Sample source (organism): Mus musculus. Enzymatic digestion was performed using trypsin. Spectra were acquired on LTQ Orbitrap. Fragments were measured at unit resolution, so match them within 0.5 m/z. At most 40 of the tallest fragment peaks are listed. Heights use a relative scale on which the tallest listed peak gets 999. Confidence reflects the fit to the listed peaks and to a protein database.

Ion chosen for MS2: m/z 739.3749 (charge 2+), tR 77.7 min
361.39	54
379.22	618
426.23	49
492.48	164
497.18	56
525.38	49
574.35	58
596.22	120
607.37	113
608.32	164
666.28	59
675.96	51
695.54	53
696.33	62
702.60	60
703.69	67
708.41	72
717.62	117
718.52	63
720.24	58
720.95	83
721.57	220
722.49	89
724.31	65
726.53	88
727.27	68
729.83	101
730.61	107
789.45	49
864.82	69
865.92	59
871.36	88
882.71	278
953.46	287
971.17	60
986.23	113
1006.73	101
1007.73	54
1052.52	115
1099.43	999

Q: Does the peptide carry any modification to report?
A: Yes. Mods: a heavy SILAC label on R12.

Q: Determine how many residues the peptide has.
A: Its length is 12 residues.

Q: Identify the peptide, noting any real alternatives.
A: DFYVAFQDLPTR[Label:13C(6)]
Match probability: 99%

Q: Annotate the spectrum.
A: 379.22 -> y3 +PTR[Label:13C(6)] | 492.48 -> y4 +L | 607.37 -> y5 +D | 953.46 -> y8 +AFQ | 1052.52 -> y9 +V | 608.32 -> y10²⁺ +Y | 426.23 -> b3 +DFY | 596.22 -> b5 +VA | 871.36 -> b7 +FQ | 1099.43 -> b9 +DL | 497.18 -> a4 | 730.61 -> prec-H2O²⁺

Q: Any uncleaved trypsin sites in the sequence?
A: No.

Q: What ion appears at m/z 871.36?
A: That peak, m/z 871.36, is b7: the first 7 residues (DFYVAFQ), charge 1+.

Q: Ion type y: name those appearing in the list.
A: y3, y4, y5, y8, y9 and y10.